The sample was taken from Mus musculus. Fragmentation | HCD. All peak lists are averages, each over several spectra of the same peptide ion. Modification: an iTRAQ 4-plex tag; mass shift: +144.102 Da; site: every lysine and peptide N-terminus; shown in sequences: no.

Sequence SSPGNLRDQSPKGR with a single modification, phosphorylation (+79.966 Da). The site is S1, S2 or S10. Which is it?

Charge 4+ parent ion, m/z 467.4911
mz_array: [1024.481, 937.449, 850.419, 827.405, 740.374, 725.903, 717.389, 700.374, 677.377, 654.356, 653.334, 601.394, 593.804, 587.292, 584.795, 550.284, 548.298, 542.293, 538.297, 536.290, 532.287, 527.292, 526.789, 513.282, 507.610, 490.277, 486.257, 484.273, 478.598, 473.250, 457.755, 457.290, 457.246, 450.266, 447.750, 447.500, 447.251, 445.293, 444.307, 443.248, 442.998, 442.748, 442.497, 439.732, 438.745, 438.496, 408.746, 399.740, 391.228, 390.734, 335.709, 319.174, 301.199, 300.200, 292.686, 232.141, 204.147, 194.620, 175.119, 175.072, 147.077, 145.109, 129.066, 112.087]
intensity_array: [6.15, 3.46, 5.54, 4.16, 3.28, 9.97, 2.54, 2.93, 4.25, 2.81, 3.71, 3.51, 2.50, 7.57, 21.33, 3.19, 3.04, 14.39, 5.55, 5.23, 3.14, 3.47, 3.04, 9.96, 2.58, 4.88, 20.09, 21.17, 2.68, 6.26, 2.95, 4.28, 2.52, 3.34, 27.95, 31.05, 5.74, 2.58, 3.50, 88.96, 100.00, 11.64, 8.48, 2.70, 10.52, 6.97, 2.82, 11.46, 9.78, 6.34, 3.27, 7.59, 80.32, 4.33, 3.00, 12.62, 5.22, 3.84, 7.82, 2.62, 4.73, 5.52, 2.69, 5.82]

With the modification at S10, the peptide reads SSPGNLRDQS[Phospho]PKGR. The signal assigned to b2 at 319.174, b8++ at 486.257 and b5 at 587.292 is compatible with S10 and not with S2. Judged by b2 at 319.174, b8++ at 486.257 and b5 at 587.292, the fit is to S10 and not to S1.

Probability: 0.99
Ions assigned:
| m/z | ion |
|---|---|
| 112.087 | imm R-NH3 |
| 145.109 | tag ion |
| 175.119 | y1 |
| 204.147 | a1 |
| 232.141 | b1 |
| 292.686 | y4-NH3++ |
| 301.199 | y4++ |
| 319.174 | b2 |
| 335.709 | y5-H3PO4++ |
| 399.740 | y6-H3PO4++ |
| 442.998 | prec-H3PO4++++ |
| 443.248 | prec-H3PO4++++ isotope |
| 473.250 | b4 |
| 486.257 | b8++ |
| 513.282 | LRDQ internal |
| 550.284 | b9++ |
| 584.795 | b10-H3PO4++ |
| 587.292 | b5 |
| 601.394 | y4 |
| 653.334 | PGNLRD internal |
| 677.377 | y11-H3PO4++ |
| 700.374 | b6 |
| 725.903 | y12-H3PO4++ |